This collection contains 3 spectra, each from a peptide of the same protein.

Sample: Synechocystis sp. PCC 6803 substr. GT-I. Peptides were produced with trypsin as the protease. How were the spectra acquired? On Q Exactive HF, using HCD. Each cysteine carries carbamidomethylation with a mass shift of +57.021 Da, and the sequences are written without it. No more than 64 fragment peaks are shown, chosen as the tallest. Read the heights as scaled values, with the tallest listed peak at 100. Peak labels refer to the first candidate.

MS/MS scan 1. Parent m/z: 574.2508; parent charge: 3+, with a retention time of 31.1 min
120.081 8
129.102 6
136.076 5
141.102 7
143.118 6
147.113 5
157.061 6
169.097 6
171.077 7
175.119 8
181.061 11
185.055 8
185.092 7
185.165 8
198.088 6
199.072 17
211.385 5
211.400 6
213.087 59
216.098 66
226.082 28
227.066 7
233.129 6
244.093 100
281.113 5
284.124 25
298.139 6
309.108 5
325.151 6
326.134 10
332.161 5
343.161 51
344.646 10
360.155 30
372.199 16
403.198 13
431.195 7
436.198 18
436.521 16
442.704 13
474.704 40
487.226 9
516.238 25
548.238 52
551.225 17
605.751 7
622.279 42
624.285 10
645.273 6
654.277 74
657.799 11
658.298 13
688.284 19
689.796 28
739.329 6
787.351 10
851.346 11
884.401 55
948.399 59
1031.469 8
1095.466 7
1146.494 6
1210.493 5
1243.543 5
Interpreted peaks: 175.12 is y1 | 436.20 is y4 | 551.23 is y5 | 688.28 is y6 | 344.65 is y6++ | 851.35 is y7 | 948.40 is y8 | 474.70 is y8++ | 1095.47 is y9 | 548.24 is y9++ | 1210.49 is y10 | 605.75 is y10++ | 654.28 is y11++ | 689.80 is y12++ | 739.33 is y13++ | 244.09 is b2 | 343.16 is b3 | 372.20 is y4-CH4SO | 487.23 is y5-CH4SO | 624.29 is y6-CH4SO | 787.35 is y7-CH4SO | 884.40 is y8-CH4SO | 442.70 is y8-CH4SO++ | 1031.47 is y9-CH4SO | 516.24 is y9-CH4SO++ | 1146.49 is y10-CH4SO | 1243.54 is y11-CH4SO | 622.28 is y11-CH4SO++ | 645.27 is y11-H2O++ | 657.80 is y12-CH4SO++ | 226.08 is b2-H2O | 227.07 is b2-NH3 | 325.15 is b3-H2O | 326.13 is b3-NH3 | 216.10 is a2 | 141.10 is int. AP-CO | 169.10 is int. AP | 185.09 is int. PD-CO | 213.09 is int. PD | 284.12 is int. APD | 360.16 is int. PDF | 431.20 is int. APDF | 120.08 is Imm-F | 136.08 is Imm-Y | 658.30 is y12-CH4SO++ isotope
First choice: NEVAPDFPYHDGGM[Oxidation]R (confidence 99%)

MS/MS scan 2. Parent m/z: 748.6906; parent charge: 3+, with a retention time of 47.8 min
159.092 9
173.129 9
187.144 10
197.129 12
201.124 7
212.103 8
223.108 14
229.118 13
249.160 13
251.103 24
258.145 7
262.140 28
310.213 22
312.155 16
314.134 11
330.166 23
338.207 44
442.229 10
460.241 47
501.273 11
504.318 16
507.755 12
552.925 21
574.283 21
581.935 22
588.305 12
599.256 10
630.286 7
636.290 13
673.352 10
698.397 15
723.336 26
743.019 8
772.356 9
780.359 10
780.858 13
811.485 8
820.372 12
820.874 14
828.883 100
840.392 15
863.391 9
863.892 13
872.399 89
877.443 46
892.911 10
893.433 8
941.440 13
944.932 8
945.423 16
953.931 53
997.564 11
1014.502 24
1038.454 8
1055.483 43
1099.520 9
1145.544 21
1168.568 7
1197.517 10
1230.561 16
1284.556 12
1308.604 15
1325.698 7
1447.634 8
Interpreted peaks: 262.14 is y2 | 460.24 is y4 | 574.28 is y5 | 673.35 is y6 | 877.44 is y8 | 1014.50 is y9 | 507.76 is y9++ | 1145.54 is y10 | 1308.60 is y11 | 723.34 is y12++ | 780.36 is y13++ | 828.88 is y14++ | 872.40 is y15++ | 953.93 is y16++ | 636.29 is y16+++ | 338.21 is b3 | 501.27 is b4 | 588.31 is b5 | 1099.52 is b9 | 1230.56 is b10 | 892.91 is b15++ | 941.44 is b16++ | 442.23 is y4-H2O | 820.37 is y14-NH3++ | 863.39 is y15-H2O++ | 863.89 is y15-NH3++ | 944.93 is y16-H2O++ | 945.42 is y16-NH3++ | 197.13 is a2 | 310.21 is a3 | 743.02 is parent-NH3+++ | 212.10 is int. PN | 223.11 is int. YS-CO | 251.10 is int. YS | 314.13 is int. PTD | 780.86 is y13++ isotope | 820.87 is y14-NH3++ isotope
First choice: [Gln->pyro-Glu]-QLIYSPNHYMHGFVNPTDK (confidence 99%)

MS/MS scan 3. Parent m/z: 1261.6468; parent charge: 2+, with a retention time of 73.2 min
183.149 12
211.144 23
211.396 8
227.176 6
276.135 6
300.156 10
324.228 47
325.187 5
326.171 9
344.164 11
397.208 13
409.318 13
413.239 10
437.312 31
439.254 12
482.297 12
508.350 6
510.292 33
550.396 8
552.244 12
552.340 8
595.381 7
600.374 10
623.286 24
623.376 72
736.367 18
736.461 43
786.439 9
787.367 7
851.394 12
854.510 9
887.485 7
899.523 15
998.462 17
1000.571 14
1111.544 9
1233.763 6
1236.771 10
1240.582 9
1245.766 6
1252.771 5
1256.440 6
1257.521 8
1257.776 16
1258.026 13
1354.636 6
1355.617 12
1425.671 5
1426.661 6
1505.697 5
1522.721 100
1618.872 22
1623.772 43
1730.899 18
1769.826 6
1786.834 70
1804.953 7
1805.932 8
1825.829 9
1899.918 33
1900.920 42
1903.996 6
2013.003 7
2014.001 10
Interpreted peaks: 552.24 is y5 | 623.29 is y6 | 736.37 is y7 | 851.39 is y8 | 998.46 is y9 | 1111.54 is y10 | 1240.58 is y11 | 1354.64 is y12 | 1425.67 is y13 | 1522.72 is y14 | 1623.77 is y15 | 1786.83 is y16 | 1899.92 is y17 | 2013.00 is y18 | 300.16 is b3 | 397.21 is b4 | 510.29 is b5 | 623.38 is b6 | 736.46 is b7 | 899.52 is b8 | 1000.57 is b9 | 1505.70 is y14-NH3 | 482.30 is a5 | 595.38 is a6 | 183.15 is int. PL-CO | 211.14 is int. PL | 227.18 is int. LL | 324.23 is int. PLL | 326.17 is int. DPL | 437.31 is int. PLLI | 439.25 is int. DPLL | 600.37 is int. PLLIY | 1900.92 is y17 isotope | 2014.00 is y18 isotope
First choice: LADPLLIYTPANEIFDIASCSAK (confidence 99%)

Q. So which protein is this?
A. Sll1785 protein (sll1785, P73600).

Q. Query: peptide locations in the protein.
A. LADPLLIYTPANEIFDIASCSAK (46-68), QLIYSPNHYMHGFVNPTDK (139-157), NEVAPDFPYHDGGMR (168-182).

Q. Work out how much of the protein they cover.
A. 57 out of 268 residues (21%).